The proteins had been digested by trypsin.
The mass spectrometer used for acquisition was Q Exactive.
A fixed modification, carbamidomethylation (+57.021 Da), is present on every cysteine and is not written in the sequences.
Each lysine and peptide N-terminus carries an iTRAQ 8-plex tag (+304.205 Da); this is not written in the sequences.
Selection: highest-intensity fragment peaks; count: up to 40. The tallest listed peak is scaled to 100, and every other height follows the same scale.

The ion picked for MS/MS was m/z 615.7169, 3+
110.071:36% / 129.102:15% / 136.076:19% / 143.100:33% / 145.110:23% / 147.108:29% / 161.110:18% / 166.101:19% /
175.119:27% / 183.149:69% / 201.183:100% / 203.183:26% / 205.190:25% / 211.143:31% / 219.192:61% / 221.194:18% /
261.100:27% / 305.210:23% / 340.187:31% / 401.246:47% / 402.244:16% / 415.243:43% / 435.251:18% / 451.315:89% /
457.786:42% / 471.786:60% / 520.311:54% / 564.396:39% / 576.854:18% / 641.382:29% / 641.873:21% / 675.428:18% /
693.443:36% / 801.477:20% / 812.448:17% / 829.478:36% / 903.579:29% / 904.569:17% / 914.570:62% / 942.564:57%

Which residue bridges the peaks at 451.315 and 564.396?
That is a gap of 113.081, so it matches leucine or isoleucine (L/I) (residue mass 113.084).

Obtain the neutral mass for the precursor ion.
Evaluating 3 × (m/z − 1.00728) gives 1844.129 Da.

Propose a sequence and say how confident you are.
ERPAAIPIEIK, 98%

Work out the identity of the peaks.
305.210 is intact tag, 340.187 is int PIE, 415.243 is b5^2, 451.315 is y1, 471.786 is b6^2, 520.311 is b7^2, 564.396 is y2, 576.854 is b8^2, 675.428 is y3-18, 693.443 is y3, 812.448 is b5-17, 829.478 is b5, 903.579 is y5, 914.570 is a6, 942.564 is b6

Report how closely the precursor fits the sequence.
Since the calculated m/z is 615.7188, the error works out to -3.0 ppm.

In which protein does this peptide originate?
non-specific serine/threonine protein kinase (A0A4D6K6S9), residues 347 to 357.

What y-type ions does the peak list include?
y1, y2, y3 and y5.

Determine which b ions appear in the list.
b5, b6, b7 and b8.